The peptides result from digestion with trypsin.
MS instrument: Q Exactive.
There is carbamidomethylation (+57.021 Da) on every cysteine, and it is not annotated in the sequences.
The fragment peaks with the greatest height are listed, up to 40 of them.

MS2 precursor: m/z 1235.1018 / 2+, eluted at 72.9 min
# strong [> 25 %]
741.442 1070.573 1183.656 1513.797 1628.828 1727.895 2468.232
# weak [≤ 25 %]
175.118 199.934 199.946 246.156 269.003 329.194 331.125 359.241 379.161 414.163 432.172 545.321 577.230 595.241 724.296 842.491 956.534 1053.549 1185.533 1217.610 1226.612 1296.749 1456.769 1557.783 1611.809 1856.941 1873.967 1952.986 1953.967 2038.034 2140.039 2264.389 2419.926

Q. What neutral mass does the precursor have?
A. 2468.189 Da = 2 × (m/z − 1.00728).

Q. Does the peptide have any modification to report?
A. No, there is none to report.

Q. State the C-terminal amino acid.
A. Arginine, symbol R.

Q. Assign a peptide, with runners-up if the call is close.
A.
* SENTYFVDGCILNNTPVWIAR [confident, 99%]

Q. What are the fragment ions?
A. y(1)+ at 175.118; y(2)+ at 246.156; b(3)+ at 331.125; y(3)+ at 359.241; int. NTY at 379.161; b(4)-H2O+ at 414.163; b(4)+ at 432.172; y(4)+ at 545.321; b(5)-H2O+ at 577.230; b(5)+ at 595.241; b(6)-H2O+ at 724.296; y(6)+ at 741.442; y(7)+ at 842.491; y(8)+ at 956.534; y(9)-NH3+ at 1053.549; y(9)+ at 1070.573; y(10)+ at 1183.656; y(11)+ at 1296.749; y(12)+ at 1456.769; y(13)+ at 1513.797; y(14)-NH3+ at 1611.809; y(14)+ at 1628.828; y(15)+ at 1727.895; y(16)-H2O+ at 1856.941; y(17)+ at 2038.034